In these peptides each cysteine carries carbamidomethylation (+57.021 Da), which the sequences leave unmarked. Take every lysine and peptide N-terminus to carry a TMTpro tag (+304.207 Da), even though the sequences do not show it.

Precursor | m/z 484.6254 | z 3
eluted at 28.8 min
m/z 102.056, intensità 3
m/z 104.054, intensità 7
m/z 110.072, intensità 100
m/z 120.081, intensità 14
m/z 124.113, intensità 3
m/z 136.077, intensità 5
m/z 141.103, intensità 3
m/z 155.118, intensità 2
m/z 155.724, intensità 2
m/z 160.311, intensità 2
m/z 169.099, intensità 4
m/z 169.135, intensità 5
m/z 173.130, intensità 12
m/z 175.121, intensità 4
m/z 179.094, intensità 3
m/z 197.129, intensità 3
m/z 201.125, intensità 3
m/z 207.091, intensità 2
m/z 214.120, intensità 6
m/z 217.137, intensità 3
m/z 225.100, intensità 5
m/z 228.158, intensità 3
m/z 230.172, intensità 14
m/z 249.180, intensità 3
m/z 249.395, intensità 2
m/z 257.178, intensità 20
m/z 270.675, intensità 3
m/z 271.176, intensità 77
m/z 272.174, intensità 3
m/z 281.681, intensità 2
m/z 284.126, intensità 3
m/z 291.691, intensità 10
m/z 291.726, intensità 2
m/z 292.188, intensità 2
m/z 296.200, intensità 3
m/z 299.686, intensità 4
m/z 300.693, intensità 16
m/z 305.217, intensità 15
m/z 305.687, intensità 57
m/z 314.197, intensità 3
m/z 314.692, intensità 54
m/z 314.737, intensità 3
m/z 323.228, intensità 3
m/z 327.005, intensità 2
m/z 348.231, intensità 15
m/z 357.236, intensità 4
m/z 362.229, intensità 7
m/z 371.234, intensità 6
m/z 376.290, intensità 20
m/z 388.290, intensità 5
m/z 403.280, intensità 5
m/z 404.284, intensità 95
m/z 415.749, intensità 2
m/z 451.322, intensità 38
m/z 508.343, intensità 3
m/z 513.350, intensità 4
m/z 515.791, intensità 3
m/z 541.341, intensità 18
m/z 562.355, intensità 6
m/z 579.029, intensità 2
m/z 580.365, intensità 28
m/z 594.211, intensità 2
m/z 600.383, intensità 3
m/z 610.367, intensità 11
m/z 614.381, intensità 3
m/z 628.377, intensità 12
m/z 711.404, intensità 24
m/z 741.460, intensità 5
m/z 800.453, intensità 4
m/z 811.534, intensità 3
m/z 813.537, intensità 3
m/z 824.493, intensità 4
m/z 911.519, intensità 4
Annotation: 451.32 (y1 +K); 580.37 (y2 +E); 711.40 (y3 +M); 824.49 (y4 +L); 911.52 (y5 +S); 404.28 (b1 +V); 541.34 (b2 +H); 271.18 (b2^2+); 628.38 (b3 +S); 314.69 (b3^2+); 741.46 (b4 +L); 371.23 (b4^2+); 562.36 (y2-H2O); 281.68 (y2-H2O^2+); 515.79 (y6-H2O^2+); 610.37 (b3-H2O); 305.69 (b3-H2O^2+); 362.23 (b4-H2O^2+); 376.29 (a1); 513.35 (a2); 600.38 (a3); 173.13 (internal SL-CO); 201.13 (internal SL); 207.09 (internal HS-H2O); 225.10 (internal HS); 102.06 (E immonium); 104.05 (M immonium); 110.07 (H immonium); 305.22 (whole tag)
Leading candidate: VHSLMEK
Confidence: 0.99
Modified residues: only the fixed ones
Monoisotopic mass: 1450.8463 Da
Error: +5.5 ppm
Share of listed intensity explained: 75%
Bonds covered: 6 of 6
Observed mass: 1450.854 Da

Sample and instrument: The sample analysed here came from Mus musculus. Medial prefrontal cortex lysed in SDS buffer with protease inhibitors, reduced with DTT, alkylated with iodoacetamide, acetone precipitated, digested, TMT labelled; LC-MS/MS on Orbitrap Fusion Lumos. Sample details: material: medial prefrontal cortex. The peptides come from proteins digested with trypsin. Analysis was carried out on Orbitrap Fusion Lumos.